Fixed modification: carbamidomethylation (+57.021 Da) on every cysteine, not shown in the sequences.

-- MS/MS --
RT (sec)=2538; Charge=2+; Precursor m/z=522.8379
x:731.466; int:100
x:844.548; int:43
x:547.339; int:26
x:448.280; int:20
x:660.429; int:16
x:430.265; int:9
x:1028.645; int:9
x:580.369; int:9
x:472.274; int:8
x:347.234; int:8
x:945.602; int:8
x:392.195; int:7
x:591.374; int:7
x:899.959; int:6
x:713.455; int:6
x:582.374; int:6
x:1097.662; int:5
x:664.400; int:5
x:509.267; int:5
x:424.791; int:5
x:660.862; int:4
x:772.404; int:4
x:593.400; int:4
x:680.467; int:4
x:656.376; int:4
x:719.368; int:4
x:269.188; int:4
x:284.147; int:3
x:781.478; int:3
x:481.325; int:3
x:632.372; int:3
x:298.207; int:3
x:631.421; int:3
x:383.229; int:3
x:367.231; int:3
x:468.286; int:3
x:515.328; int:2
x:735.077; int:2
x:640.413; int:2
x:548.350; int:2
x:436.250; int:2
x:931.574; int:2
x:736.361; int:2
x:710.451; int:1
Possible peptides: {"VTLALVTSLK": "99%"}
Chemical formula: C48H89N11O14; Matched intensity: 64%; Order not fixed by the main ion series: S8-K10
Ions assigned:
731.466	y_7
844.548	y_8
547.339	y_5
448.280	y_4
660.429	y_6
430.265	y_4-H2O
347.234	y_3
945.602	y_9
713.455	y_7-H2O
367.231	b_4-H2O

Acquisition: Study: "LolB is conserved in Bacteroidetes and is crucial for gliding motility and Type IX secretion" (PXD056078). Organism of origin: Flavobacterium johnsoniae. Digested with trypsin. Instrument used: timsTOF Pro.